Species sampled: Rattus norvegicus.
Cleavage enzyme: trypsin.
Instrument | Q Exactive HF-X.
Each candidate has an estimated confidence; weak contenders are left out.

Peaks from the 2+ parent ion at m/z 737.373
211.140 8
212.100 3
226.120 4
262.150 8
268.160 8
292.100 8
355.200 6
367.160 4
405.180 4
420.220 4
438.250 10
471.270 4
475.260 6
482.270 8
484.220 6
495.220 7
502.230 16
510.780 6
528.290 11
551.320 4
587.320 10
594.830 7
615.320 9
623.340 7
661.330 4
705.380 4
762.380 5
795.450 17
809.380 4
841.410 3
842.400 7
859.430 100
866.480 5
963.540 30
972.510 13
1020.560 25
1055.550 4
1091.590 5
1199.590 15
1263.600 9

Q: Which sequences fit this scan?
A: PLGSM[Oxidation]IPTGETQAR [almost certain]

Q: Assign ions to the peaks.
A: 859.430 is y8, 502.230 is b5, 972.510 is y9, 587.320 is a6, 615.320 is b6, 1263.600 is y12, 211.140 is b2, 842.400 is y8-NH3, 475.260 is y4, 484.220 is b5-H2O, 355.200 is b4, 762.380 is y7, 405.180 is int. LGSM[Oxidation], 551.320 is b6-CH4SO, 1055.550 is y10-CH4SO, 661.330 is y6, 841.410 is y8-H2O

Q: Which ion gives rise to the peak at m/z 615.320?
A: Peak at m/z 615.320, assigned b6: the first 6 residues (PLGSMI), charge 1+.

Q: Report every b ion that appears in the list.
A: b2, b4, b5 and b6.